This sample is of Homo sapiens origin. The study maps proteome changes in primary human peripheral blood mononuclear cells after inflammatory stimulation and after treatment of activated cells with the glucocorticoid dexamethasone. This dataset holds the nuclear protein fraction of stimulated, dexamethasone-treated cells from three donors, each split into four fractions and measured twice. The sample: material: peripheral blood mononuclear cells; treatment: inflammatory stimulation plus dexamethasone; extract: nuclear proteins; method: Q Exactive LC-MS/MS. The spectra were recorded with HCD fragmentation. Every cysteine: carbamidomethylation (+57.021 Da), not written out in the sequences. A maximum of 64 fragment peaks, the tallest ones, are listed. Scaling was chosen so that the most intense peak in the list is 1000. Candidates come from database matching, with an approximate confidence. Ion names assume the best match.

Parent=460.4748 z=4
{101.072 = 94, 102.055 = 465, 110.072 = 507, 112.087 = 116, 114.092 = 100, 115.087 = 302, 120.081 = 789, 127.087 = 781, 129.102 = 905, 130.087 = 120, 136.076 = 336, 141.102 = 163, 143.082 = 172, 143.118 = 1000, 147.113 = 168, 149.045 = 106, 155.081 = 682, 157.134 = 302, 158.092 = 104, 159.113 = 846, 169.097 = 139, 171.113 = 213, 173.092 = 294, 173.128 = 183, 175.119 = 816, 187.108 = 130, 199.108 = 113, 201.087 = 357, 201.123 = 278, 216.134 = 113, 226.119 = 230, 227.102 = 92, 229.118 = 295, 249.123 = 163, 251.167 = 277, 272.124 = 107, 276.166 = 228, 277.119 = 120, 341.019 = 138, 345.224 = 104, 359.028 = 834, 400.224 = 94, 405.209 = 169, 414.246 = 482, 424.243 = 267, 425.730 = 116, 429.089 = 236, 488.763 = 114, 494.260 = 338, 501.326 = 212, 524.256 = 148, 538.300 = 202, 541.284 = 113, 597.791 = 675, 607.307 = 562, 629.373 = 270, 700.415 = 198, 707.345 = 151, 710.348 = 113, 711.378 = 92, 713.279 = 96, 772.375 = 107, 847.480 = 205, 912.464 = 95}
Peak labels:
ion	m/z
E immonium	102.055
H immonium	110.072
R-NH3 immonium	112.087
F immonium	120.081
a2	127.087
b2	155.081
y1-NH3	158.092
y1	175.119
b3	226.119
y4++	251.167
int(AAE)	272.124
y10+++	405.209
y7++	425.730
y8++	494.260
y4	501.326
y10++	607.307
y12++	707.345
Peptide candidates:
1. GPAAEAEPEHSFDGLRR: 99%
Precursor error: -0.3 ppm
Matched intensity: 35%
Cleavages seen: 8 of 16
From protein: Plectin (PLEC, Q15149)
Protein positions: 2772-2788
Precursor neutral mass: 1837.870 Da